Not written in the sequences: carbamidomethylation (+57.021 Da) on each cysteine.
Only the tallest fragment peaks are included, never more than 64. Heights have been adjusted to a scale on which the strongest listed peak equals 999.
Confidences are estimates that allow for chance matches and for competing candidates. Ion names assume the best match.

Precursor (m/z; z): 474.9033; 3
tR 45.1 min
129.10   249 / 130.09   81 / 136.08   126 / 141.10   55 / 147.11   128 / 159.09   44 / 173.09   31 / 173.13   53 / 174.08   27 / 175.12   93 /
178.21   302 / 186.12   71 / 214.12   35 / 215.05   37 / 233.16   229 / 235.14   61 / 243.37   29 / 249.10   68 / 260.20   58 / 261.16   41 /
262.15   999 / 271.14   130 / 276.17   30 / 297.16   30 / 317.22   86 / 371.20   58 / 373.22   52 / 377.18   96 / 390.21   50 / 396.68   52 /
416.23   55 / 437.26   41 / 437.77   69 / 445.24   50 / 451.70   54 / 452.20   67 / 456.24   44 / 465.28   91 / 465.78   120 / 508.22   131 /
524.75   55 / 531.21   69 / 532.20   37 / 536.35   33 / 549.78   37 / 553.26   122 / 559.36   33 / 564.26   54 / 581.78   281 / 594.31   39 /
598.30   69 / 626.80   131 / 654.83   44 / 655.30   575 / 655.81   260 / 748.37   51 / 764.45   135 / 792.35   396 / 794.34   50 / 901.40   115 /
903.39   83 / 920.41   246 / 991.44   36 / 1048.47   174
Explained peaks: 175.12 [y1+]; 262.15 [y2+]; 377.18 [y3+]; 508.22 [y4+]; 792.35 [y6+]; 396.68 [y6++]; 920.41 [y7+]; 581.78 [y8++]; 655.30 [y9++]; 261.16 [b2+]; 451.70 [y7-H2O++]; 452.20 [y7-NH3++]; 233.16 [a2+]; 371.20 [internal K[GG]Q]; 390.21 [internal FK[GG]]; 531.21 [internal HFMD]
Sequence: IFK[GG]QHFMDSR
Estimated confidence: 0.99
Modified residues: a diglycine remnant of ubiquitin on K3
Theoretical neutral mass: 1421.6874 Da
Precursor error: +0.5 ppm
Bonds covered: 8 of 9
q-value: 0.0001
Protein: Mitochondrial Rho GTPase 1 (RHOT1, Q8IXI2)
Taxon: Homo sapiens
Measured neutral mass: 1421.688 Da

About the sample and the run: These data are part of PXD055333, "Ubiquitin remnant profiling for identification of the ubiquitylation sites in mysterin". Derived from Homo sapiens. Experimental condition: strain: HEK293T; material: cells; genotype: mysterin RING finger mutant (H4014N) overexpression; extract: K-ε-GG ubiquitin remnant peptide enrichment. The peptides come from proteins digested with trypsin. Tandem mass spectra were obtained on Orbitrap Fusion Lumos by means of HCD fragmentation.